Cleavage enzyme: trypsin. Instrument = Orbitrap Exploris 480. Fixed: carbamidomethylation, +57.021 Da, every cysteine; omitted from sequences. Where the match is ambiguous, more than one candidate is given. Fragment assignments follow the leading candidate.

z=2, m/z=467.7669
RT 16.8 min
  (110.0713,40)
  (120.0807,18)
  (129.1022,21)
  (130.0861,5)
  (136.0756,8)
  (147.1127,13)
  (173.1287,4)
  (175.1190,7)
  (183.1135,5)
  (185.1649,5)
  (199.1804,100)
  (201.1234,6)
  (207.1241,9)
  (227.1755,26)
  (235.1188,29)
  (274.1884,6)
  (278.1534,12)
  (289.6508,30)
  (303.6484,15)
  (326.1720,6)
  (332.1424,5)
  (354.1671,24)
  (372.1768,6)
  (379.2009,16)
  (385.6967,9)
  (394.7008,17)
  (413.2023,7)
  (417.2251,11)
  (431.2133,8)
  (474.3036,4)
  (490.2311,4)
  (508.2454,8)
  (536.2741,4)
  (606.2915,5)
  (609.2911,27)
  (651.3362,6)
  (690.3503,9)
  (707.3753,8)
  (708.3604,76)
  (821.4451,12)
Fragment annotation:
129.10  y1-H2O
130.09  y1-NH3
147.11  y1
173.13  int. VT-CO
183.11  int. VT-H2O
199.18  a2
201.12  int. VT
227.18  b2
278.15  y2
332.14  int. TQ[Deamidated]T
379.20  y3
431.21  int. VTQ[Deamidated]T
490.23  y4-H2O
508.25  y4
609.29  y5
690.35  y6-H2O
708.36  y6
821.45  y7
Candidate: LIVTQ[Deamidated]TMK, 99%
Modified residues: deamidation on Q5
Calculated mass: 933.5205 Da
Precursor mass error: -1.3 ppm
Explained intensity: 56%
Bond coverage: 7 of 7
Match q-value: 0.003
Protein: Beta-lactoglobulin (LGB, P02754)
Location: 17-24
Species: Bos taurus
Precursor neutral mass: 933.519 Da